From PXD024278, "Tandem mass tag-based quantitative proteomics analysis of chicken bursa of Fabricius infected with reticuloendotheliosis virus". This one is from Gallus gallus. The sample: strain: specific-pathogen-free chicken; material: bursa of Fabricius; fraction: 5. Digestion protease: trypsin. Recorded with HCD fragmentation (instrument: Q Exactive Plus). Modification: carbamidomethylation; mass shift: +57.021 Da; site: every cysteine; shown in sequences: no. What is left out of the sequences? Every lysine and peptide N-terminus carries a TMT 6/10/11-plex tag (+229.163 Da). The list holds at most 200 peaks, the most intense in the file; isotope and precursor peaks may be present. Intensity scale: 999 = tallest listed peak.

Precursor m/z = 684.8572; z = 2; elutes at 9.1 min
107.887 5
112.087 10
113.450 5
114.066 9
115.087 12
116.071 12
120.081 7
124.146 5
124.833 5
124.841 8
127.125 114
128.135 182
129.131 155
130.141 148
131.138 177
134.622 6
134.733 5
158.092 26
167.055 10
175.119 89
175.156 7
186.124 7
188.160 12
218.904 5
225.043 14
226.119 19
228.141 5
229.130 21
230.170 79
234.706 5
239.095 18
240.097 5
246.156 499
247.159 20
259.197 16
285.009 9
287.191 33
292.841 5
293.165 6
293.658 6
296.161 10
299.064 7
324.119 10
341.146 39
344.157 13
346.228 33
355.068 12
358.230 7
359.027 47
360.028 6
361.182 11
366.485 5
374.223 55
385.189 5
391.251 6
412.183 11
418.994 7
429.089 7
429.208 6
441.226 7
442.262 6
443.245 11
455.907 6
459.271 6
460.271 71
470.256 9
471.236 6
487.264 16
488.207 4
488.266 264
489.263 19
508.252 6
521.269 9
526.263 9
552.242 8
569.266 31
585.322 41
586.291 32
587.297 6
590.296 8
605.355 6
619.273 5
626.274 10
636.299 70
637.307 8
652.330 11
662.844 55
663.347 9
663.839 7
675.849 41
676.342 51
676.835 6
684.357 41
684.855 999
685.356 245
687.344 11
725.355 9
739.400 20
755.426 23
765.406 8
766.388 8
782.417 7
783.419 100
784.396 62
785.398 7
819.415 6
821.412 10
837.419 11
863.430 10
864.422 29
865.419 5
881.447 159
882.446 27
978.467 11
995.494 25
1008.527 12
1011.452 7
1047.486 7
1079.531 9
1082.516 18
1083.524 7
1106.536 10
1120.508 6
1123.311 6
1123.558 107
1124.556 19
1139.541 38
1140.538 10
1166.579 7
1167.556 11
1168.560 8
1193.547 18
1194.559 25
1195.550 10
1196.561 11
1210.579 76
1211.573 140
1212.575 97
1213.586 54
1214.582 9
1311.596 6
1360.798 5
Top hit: GSNPPTPQDAR - 0.99
Modified residues: only the fixed ones; Chemical formula: C54[13C]4H94N17[15N]O20; Calculated monoisotopic mass: 1367.6996 Da; Protein match: DNA replication licensing factor MCM4 (MCM4, E1C2U4); Taxon: Gallus gallus; Observed mass: 1367.700 Da; Order not shown by the fragments: P7-Q8
Interpreted peaks: 684.86 precursor^2; 246.16 y2; 488.27 b3; 685.36 precursor^2 13C; 128.14 tag reporter; 131.14 tag reporter; 881.45 y8; 129.13 tag reporter; 130.14 tag reporter; 127.13 tag reporter; 1123.56 b9; 783.42 b6; 175.12 y1; 230.17 whole tag; 460.27 a3; 636.30 int(PPTPQD); 784.40 y7; 374.22 b2; 676.34 precursor-NH3^2; 585.32 b4; 675.85 precursor-H2O^2; 341.15 int(PQD); 346.23 a2; 287.19 b1; 586.29 y5; 569.27 y5-NH3; 864.42 y8-NH3; 882.45 y8 13C; 158.09 y1-NH3; 995.49 y9; 755.43 a6; 229.13 y2-NH3; 247.16 y2 13C; 1124.56 b9 13C; 226.12 int(PQ); 1082.52 y10; 259.20 a1; 344.16 y3-NH3; 1008.53 b8; 361.18 y3; 412.18 int(PQDA); 978.47 y9-NH3; 687.34 y6; 296.16 int(PPT); 1106.54 b9-NH3; 112.09 imm R-NH3; 521.27 int(PPTPQ); 470.26 b3-H2O; 766.39 b6-NH3; 637.31 int(PPTPQD) 13C; 765.41 b6-H2O; 441.23 y8^2; 1083.52 y10 13C; 785.40 y7 13C; 587.30 y5 13C; 471.24 b3-NH3; 865.42 y8-NH3 13C